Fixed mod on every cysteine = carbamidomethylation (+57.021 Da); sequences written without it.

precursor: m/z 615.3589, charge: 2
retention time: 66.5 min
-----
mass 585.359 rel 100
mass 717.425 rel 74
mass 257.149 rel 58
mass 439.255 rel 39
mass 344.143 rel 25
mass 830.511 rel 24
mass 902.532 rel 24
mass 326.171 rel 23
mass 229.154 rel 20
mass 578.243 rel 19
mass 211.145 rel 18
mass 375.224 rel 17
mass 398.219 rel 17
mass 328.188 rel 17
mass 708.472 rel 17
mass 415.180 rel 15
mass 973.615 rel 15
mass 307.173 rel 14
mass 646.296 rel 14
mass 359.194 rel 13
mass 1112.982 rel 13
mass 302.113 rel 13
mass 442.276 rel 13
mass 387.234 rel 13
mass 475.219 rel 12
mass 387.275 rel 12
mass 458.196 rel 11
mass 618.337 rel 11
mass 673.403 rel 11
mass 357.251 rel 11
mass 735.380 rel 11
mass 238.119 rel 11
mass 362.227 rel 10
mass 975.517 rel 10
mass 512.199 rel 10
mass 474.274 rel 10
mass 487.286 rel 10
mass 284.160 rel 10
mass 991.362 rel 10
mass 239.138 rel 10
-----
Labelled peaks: 585.359: y5; 257.149: b2; 439.255: int PIID; 902.532: y8; 229.154: a2; 375.224: y3; 328.188: b3; 487.286: y9++; 239.138: b2-H2O
Possible peptides:
#1 [Acetyl]-TLAFGIPIIDK: low
Neutral mass: 1228.703 Da

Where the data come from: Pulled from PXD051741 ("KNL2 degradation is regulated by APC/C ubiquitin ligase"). The sample was obtained from Arabidopsis thaliana. The study asks how the kinetochore protein KNL2 is degraded in Arabidopsis and tests the role of the APC/C ubiquitin ligase. Tagged KNL2 was affinity-purified from Arabidopsis suspension cells, and the co-purified proteins were identified by gel-based LC-MS/MS to find interaction partners, including ubiquitin-pathway proteins. Conditions of this sample: extract: IgG bead affinity purification, in-gel tryptic digest. Protease: trypsin. The experiment used maXis as its mass spectrometer.